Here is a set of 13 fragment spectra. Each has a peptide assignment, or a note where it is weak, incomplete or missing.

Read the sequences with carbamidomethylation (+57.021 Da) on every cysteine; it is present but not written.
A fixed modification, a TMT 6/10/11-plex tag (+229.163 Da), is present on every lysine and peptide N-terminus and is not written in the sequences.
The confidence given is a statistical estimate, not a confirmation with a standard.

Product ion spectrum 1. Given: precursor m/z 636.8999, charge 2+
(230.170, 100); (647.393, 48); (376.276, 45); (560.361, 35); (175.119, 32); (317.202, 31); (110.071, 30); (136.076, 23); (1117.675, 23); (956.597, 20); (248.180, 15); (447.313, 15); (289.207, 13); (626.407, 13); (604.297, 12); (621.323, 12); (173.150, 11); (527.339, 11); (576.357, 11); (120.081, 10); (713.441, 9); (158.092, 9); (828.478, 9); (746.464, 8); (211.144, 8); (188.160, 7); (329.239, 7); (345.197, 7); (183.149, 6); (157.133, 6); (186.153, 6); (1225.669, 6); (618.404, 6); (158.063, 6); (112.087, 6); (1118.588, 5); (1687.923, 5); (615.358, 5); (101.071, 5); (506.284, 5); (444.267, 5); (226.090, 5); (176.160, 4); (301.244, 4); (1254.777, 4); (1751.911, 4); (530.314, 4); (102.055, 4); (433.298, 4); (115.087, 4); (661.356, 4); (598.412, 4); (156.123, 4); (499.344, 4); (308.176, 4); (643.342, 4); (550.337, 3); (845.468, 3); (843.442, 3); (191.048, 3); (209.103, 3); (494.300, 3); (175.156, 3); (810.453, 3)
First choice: SPLVSPSK (probable)
Molecular formula: C52[13C]8H103N11[15N]2O16
Protein match: Beta-adducin (ADD2, P35612)
Species: Homo sapiens
Labelled peaks: 230.17 cleaved tag, 289.21 a(1), 317.20 b(1), 376.28 y(1), 494.30 internal PLVSP, 499.34 a(3), 527.34 b(3), 560.36 y(3), 598.41 a(4), 626.41 b(4), 647.39 y(4), 713.44 b(5), 746.46 y(5), 956.60 y(7)

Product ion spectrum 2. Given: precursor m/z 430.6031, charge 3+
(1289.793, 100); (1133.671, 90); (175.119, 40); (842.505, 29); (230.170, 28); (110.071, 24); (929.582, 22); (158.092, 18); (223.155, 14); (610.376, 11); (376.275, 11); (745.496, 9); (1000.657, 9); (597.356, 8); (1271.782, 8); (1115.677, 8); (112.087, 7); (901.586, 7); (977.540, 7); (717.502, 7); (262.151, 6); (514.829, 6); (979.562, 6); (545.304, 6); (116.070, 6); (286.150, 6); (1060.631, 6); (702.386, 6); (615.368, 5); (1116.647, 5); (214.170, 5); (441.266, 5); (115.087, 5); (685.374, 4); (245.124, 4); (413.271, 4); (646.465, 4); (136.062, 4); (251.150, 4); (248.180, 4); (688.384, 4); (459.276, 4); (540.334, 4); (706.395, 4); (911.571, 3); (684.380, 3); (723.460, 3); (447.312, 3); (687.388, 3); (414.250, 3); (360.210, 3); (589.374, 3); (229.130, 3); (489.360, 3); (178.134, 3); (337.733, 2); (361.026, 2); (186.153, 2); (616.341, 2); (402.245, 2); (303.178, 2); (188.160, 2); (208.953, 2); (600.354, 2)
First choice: SKAPSVSR (probable)
Molecular formula: C50[13C]8H102N14[15N]2O16
Protein match: Phosphatidylinositol 3,4,5-trisphosphate 5-phosphatase 2 (INPPL1, O15357)
Species: Homo sapiens
Labelled peaks: 112.09 imm. R-NH3, 158.09 y(1)-NH3, 175.12 y(1), 230.17 cleaved tag, 245.12 y(2)-NH3, 262.15 y(2), 337.73 b(2)^2+, 514.83 b(6)^2+, 545.30 y(5), 616.34 y(6), 646.47 a(2), 717.50 a(3), 745.50 b(3), 901.59 a(5), 911.57 b(5)-H2O, 929.58 b(5), 1115.68 b(7), 1289.79 p

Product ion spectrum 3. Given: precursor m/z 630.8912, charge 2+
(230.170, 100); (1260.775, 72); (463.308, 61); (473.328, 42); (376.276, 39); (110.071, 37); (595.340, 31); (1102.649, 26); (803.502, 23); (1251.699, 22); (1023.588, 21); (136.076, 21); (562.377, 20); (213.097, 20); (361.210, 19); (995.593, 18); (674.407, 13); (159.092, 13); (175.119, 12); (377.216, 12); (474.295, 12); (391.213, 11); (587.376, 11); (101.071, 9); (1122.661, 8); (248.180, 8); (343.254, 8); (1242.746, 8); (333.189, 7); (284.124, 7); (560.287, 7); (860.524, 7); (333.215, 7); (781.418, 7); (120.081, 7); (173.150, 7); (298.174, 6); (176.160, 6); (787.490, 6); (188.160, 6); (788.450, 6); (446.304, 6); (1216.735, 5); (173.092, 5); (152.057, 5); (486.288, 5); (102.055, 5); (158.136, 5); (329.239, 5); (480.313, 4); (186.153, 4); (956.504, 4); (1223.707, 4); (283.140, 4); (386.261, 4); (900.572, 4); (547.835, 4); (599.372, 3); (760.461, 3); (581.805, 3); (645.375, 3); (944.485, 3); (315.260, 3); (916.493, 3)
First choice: MILSNPK (secure)
Molecular formula: C51[13C]8H103N11[15N]2O14S
Protein match: N-alpha-acetyltransferase 16, NatA auxiliary subunit (NAA16, Q6N069)
Species: Homo sapiens
Labelled peaks: 230.17 cleaved tag, 333.22 a(1), 361.21 b(1), 376.28 y(1), 446.30 a(2), 473.33 y(2), 474.30 b(2), 587.38 b(3), 674.41 b(4), 760.46 a(5), 787.49 y(5), 788.45 b(5), 900.57 y(6), 1260.78 p

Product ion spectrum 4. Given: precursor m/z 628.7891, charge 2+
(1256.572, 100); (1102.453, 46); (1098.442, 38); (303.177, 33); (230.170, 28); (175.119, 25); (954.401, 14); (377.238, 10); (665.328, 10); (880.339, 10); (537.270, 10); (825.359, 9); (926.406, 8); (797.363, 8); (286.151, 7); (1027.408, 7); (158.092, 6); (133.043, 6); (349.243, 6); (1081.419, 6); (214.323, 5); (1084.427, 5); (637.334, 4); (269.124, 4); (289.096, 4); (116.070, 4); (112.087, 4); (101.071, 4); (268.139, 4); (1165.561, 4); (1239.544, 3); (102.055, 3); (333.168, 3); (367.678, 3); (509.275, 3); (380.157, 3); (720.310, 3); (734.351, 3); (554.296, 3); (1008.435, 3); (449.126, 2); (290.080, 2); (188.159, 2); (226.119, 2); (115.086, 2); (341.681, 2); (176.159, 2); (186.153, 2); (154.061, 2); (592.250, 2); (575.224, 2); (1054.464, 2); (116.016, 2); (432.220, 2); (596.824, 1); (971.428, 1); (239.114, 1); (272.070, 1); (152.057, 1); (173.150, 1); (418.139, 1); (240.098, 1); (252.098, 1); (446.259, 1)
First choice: FCQCEQR (secure)
Molecular formula: C48[13C]4H82N15[15N]O16S2
Protein match: Inositol-trisphosphate 3-kinase C (ITPKC, Q96DU7)
Species: Homo sapiens
Labelled peaks: 101.07 imm. Q, 102.06 imm. E, 112.09 imm. R-NH3, 133.04 imm. C(cam), 158.09 y(1)-NH3, 175.12 y(1), 230.17 cleaved tag, 286.15 y(2)-NH3, 303.18 y(2), 349.24 a(1), 377.24 b(1), 418.14 internal QCE, 432.22 y(3), 449.13 internal CQC, 509.28 a(2), 537.27 b(2), 575.22 y(4)-NH3, 592.25 y(4), 637.33 a(3), 665.33 b(3), 720.31 y(5), 797.36 a(4), 825.36 b(4), 880.34 y(6), 926.41 a(5), 954.40 b(5), 1256.57 p

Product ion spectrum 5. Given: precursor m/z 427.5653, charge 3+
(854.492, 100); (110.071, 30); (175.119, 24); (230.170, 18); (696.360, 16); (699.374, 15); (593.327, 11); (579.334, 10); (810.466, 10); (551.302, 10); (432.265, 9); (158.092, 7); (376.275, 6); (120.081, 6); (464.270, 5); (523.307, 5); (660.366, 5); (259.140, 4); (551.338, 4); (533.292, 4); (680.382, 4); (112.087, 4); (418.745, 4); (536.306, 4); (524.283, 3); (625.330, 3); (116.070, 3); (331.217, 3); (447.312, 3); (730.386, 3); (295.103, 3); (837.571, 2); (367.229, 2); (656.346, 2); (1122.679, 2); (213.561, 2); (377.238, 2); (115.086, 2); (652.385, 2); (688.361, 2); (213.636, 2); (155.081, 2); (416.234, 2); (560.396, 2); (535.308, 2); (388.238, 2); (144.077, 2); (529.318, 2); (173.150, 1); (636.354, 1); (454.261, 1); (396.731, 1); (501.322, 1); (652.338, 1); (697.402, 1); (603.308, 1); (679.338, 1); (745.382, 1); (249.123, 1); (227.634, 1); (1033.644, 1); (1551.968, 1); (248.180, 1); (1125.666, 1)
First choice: FSSHGCK (secure)
Molecular formula: C50[13C]8H91N13[15N]2O15S
Protein match: Complement component C7 (C7, P10643)
Species: Homo sapiens
Labelled peaks: 110.07 imm. H, 120.08 imm. F, 230.17 cleaved tag, 376.28 y(1), 377.24 b(1), 464.27 b(2), 523.31 a(3), 533.29 b(3)-H2O, 536.31 y(2), 551.30 b(3), 593.33 y(3), 660.37 a(4), 688.36 b(4), 730.39 y(4), 745.38 b(5)

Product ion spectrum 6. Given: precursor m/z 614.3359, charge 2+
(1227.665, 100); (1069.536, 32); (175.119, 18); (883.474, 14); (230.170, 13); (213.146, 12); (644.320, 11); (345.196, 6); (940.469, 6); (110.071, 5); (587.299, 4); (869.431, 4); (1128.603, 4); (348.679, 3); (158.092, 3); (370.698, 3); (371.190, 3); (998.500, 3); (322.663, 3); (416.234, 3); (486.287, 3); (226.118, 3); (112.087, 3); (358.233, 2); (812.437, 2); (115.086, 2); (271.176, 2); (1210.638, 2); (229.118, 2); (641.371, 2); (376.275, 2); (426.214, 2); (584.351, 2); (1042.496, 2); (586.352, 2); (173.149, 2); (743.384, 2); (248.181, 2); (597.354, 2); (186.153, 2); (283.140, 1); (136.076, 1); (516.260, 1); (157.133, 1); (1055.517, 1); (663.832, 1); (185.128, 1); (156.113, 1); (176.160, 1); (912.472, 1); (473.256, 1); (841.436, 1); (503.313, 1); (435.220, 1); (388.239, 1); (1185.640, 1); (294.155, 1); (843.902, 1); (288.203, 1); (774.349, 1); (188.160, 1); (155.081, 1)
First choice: DAGNGPQALR (secure)
Molecular formula: C48[13C]4H87N16[15N]O17
Protein match: SH3 domain and tetratricopeptide repeat-containing protein 1 (SH3TC1, Q8TE82)
Species: Homo sapiens
Labelled peaks: 112.09 imm. R-NH3, 158.09 y(1)-NH3, 175.12 y(1), 230.17 cleaved tag, 271.18 y(2)-NH3, 283.14 internal GPQ, 288.20 y(2), 345.20 b(1), 388.24 a(2), 416.23 b(2), 473.26 b(3), 584.35 y(5), 587.30 b(4), 641.37 y(6), 644.32 b(5), 812.44 y(8), 841.44 a(7), 869.43 b(7), 883.47 y(9), 912.47 a(8), 940.47 b(8), 1227.67 p

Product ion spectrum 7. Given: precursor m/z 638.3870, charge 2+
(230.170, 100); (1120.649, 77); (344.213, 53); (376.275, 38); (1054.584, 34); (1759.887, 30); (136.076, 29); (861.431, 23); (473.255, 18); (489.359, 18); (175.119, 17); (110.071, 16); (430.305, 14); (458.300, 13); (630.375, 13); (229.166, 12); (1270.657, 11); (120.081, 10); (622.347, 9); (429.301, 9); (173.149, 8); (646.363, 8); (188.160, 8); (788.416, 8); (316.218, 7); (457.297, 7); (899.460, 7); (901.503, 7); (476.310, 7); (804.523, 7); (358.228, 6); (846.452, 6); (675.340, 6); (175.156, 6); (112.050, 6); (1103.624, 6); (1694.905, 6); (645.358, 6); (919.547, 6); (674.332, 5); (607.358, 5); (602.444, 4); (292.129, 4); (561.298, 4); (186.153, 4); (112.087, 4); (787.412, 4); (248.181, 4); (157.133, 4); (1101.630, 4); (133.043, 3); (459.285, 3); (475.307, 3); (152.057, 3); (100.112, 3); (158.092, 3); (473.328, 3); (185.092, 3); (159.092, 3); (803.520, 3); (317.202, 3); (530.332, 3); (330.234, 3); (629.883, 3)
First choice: QDNSILK (probable)
Molecular formula: C50[13C]8H100N12[15N]2O17
Labelled peaks: 230.17 cleaved tag, 330.23 a(1), 358.23 b(1), 376.28 y(1), 473.26 b(2), 489.36 y(2), 602.44 y(3), 674.33 b(4), 787.41 b(5), 803.52 y(5)

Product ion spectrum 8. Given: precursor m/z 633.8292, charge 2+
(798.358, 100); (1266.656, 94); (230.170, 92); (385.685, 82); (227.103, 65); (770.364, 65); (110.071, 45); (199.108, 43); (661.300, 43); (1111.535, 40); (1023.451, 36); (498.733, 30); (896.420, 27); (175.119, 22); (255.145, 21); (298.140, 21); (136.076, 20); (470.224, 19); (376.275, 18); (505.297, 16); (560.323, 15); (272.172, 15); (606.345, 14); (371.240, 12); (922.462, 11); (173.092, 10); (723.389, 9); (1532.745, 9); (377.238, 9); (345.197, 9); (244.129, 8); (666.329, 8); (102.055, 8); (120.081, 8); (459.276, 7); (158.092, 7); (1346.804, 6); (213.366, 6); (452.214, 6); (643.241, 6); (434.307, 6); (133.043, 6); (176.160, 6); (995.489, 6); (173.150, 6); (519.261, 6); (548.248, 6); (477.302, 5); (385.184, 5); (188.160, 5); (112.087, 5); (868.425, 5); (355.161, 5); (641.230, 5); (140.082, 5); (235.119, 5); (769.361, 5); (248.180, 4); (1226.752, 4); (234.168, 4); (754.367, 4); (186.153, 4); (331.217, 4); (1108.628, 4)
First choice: DSSFTEVPR (probable)
Molecular formula: C52[13C]4H88N13[15N]O19
Protein match: Supervillin (SVIL, O95425)
Species: Homo sapiens
Labelled peaks: 102.06 imm. E, 112.09 imm. R-NH3, 120.08 imm. F, 158.09 y(1)-NH3, 175.12 y(1), 230.17 cleaved tag, 255.15 y(2)-NH3, 272.17 y(2), 345.20 b(1), 371.24 y(3), 519.26 b(3), 666.33 b(4), 868.43 a(6), 896.42 b(6), 922.46 y(8), 995.49 b(7), 1266.66 p

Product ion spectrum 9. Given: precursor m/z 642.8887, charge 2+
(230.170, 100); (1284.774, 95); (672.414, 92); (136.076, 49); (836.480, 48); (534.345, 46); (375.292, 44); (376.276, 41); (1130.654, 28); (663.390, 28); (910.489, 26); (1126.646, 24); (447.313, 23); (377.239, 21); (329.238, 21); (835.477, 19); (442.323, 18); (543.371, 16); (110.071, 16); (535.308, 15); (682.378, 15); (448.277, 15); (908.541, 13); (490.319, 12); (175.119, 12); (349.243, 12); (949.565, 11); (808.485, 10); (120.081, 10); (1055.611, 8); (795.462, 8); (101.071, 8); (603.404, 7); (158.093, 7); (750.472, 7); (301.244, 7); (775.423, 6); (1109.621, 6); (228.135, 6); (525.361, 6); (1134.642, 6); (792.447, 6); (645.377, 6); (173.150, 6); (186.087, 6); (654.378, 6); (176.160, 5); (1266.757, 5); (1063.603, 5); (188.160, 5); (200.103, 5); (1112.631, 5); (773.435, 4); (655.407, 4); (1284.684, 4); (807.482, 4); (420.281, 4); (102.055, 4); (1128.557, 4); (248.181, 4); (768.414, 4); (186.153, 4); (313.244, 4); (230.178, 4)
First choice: FASFINK (secure)
Molecular formula: C56[13C]8H99N11[15N]2O14
Protein match: Keratin, type II cuticular Hb2 (KRT82, Q9NSB4)
Species: Homo sapiens
Labelled peaks: 120.08 imm. F, 230.17 cleaved tag, 349.24 a(1), 376.28 y(1), 377.24 b(1), 420.28 a(2), 448.28 b(2), 490.32 y(2), 535.31 b(3), 603.40 y(3), 654.38 a(4), 682.38 b(4), 750.47 y(4), 795.46 b(5), 908.54 y(6), 1284.77 p

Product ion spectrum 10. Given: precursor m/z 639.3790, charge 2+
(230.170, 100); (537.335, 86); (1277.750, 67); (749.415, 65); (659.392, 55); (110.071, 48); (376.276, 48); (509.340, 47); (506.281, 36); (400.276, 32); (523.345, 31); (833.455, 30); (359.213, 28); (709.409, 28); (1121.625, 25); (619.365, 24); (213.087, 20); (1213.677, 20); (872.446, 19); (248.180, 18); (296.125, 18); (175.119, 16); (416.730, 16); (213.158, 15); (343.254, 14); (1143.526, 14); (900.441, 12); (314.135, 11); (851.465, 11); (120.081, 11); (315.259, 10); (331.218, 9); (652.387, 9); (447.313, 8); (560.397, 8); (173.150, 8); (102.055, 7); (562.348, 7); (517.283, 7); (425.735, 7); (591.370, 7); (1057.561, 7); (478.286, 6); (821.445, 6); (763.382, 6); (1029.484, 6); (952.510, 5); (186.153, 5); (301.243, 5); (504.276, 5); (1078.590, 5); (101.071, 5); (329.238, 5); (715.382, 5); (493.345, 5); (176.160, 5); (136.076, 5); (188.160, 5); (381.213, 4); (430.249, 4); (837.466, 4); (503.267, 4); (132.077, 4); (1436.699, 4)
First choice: EFIPGEK (probable)
Molecular formula: C54[13C]8H98N10[15N]2O16
Protein match: Polyadenylate-binding protein-interacting protein 2B (PAIP2B, Q9ULR5)
Species: Homo sapiens
Labelled peaks: 102.06 imm. E, 120.08 imm. F, 230.17 cleaved tag, 331.22 a(1), 359.21 b(1), 376.28 y(1), 478.29 a(2), 506.28 b(2), 591.37 a(3), 619.37 b(3), 659.39 y(4), 1277.75 p

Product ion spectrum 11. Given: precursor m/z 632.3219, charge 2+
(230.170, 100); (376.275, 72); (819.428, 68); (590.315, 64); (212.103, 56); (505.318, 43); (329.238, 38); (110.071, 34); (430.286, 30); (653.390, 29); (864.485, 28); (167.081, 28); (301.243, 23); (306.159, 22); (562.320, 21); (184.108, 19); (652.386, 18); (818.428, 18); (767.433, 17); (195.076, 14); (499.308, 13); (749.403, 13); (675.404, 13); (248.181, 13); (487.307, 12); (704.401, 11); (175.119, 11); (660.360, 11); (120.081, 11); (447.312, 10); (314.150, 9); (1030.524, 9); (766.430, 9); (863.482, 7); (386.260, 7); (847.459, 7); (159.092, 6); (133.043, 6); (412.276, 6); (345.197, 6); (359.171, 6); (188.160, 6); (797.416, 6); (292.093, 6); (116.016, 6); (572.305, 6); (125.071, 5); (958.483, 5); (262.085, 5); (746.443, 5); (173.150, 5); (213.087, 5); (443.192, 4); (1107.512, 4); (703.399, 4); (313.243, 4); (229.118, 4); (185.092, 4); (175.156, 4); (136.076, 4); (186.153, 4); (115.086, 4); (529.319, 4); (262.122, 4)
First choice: DWLQADMR (uncertain)
Labelled peaks: 159.09 imm. W, 175.12 y(1), 230.17 cleaved tag, 306.16 y(2), 345.20 b(1), 958.48 b(6)

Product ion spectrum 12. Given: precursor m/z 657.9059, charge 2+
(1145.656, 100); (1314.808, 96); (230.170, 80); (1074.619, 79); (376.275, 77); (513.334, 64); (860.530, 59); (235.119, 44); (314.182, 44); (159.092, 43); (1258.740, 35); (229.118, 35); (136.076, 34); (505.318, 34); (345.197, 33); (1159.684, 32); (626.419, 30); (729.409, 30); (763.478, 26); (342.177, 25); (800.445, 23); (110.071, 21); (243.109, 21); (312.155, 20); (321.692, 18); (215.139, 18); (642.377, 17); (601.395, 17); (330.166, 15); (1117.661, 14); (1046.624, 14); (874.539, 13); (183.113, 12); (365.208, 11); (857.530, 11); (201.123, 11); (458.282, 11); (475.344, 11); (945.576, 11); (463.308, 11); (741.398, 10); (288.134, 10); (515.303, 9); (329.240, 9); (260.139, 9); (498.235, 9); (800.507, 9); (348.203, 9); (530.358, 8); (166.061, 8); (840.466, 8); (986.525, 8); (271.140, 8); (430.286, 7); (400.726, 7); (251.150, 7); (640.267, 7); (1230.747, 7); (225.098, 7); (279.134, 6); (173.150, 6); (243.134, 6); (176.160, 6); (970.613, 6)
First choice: DIGPEVVK (probable)
Molecular formula: C54[13C]8H105N11[15N]2O17
Protein match: Peroxisomal multifunctional enzyme type 2 (HSD17B4, P51659)
Species: Homo sapiens
Labelled peaks: 230.17 cleaved tag, 345.20 b(1), 376.28 y(1), 430.29 a(2), 458.28 b(2), 475.34 y(2), 515.30 b(3), 741.40 b(5), 800.51 y(5), 840.47 b(6), 857.53 y(6), 970.61 y(7), 1314.81 p

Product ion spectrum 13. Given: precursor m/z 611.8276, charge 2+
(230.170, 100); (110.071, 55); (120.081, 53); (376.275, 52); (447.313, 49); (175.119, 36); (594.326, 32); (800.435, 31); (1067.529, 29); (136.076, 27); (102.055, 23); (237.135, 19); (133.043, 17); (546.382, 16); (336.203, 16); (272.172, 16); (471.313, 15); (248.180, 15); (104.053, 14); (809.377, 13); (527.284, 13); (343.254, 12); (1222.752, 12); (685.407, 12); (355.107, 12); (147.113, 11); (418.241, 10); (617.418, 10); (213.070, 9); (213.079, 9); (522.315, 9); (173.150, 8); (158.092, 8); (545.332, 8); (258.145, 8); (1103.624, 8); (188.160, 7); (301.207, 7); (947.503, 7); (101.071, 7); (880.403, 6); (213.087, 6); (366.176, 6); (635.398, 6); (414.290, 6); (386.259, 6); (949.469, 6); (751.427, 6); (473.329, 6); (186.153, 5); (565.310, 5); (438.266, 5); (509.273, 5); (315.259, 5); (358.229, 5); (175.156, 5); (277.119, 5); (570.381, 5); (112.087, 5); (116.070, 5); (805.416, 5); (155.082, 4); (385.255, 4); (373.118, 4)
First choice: LAMMESGVR (probable)
Molecular formula: C48[13C]4H92N13[15N]O15S2
Protein match: Centrosomal protein of 135 kDa (CEP135, Q66GS9)
Species: Homo sapiens
Labelled peaks: 102.06 imm. E, 104.05 imm. M, 112.09 imm. R-NH3, 158.09 y(1)-NH3, 175.12 y(1), 230.17 cleaved tag, 315.26 a(1), 343.25 b(1), 414.29 b(2), 418.24 y(4), 545.33 b(3), 805.42 b(5), 880.40 y(8), 949.47 b(7)

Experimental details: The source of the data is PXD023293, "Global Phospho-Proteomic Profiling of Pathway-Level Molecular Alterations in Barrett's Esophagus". The sample is from Homo sapiens. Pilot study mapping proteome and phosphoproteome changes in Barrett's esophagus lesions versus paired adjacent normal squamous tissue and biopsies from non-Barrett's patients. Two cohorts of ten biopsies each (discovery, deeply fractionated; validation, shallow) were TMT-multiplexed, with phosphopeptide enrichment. Protein cleavage by trypsin. Instrument for these spectra: Q Exactive HF-X. Fragment peaks have been charge-reduced to 1+ wherever their charge could be determined.